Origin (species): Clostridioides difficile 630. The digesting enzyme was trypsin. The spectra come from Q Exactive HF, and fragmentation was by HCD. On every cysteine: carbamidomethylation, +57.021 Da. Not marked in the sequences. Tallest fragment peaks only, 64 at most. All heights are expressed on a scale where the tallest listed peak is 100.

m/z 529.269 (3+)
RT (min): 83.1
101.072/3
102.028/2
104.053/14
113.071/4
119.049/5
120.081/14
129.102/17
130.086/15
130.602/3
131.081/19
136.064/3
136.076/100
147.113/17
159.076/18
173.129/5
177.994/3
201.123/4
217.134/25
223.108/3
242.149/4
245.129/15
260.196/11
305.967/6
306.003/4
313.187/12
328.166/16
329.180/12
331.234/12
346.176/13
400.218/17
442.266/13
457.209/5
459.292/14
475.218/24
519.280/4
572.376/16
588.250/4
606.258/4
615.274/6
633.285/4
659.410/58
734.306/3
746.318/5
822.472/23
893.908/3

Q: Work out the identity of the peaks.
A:
101.072,immonium Q
104.053,immonium M
120.081,immonium F
129.102,y1-H2O
130.086,y1-NH3
130.602,y2++
131.081,a2
136.076,immonium Y
147.113,y1
159.076,b2
173.129,internal-SL-CO
201.123,internal-SL
217.134,internal-PF-CO
242.149,internal-LQ
245.129,internal-PF
260.196,y2
313.187,internal-LQA
328.166,internal-PFT-H2O
329.180,internal-SLQ
331.234,y3
346.176,internal-PFT
400.218,internal-SLQA
442.266,y4-NH3
459.292,y4
475.218,internal-PFTE
572.376,y5
606.258,internal-PFTEM
615.274,b6-H2O
633.285,b6
659.410,y6
746.318,b7-H2O
822.472,y7

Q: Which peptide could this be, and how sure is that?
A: ASPFTEMYSLQAIK (99%)

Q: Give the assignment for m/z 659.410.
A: The ion y6 accounts for m/z 659.410: the last 6 residues (SLQAIK), charge 1+.

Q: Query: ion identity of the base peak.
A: The ion immonium Y gives the peak at m/z 136.076; it corresponds to the immonium ion of tyrosine.

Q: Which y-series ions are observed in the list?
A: y1, y2, y3, y4, y5, y6 and y7.